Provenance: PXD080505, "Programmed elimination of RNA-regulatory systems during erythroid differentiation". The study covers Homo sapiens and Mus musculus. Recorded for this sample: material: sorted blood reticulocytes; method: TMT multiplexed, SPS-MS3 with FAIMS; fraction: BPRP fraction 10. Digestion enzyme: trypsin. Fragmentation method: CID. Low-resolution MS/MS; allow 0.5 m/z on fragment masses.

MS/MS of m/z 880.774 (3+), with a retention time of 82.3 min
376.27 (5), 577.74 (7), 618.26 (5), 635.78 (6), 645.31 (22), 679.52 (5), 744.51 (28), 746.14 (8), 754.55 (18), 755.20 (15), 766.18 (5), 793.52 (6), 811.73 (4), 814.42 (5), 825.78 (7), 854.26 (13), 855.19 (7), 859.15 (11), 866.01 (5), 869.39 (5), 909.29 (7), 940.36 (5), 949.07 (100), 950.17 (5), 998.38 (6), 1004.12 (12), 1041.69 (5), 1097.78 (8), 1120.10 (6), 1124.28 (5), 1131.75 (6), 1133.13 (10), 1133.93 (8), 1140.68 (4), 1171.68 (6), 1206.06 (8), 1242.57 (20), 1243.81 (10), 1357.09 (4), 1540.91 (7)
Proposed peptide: (+229.16)-MSSFGDFVALSDIC(+57.02)DVPTAK(+229.16) and a sodium ion in place of a proton (+21.982 Da), position not fixed by the fragments (strong)
Annotated peaks: {"y_1": 376.27, "y_4": 645.31, "y_5": 744.51, "y_6": 859.15, "y_12": 1540.91, "y_19 2+": 1140.68, "b_6": 854.26, "b_9": 1171.68, "b_12 2+": 754.55, "b_15 2+": 949.07, "b_16 2+": 998.38, "b_19 2+": 1133.13, "y_19-H2O 2+": 1131.75, "b_6 M+1": 855.19}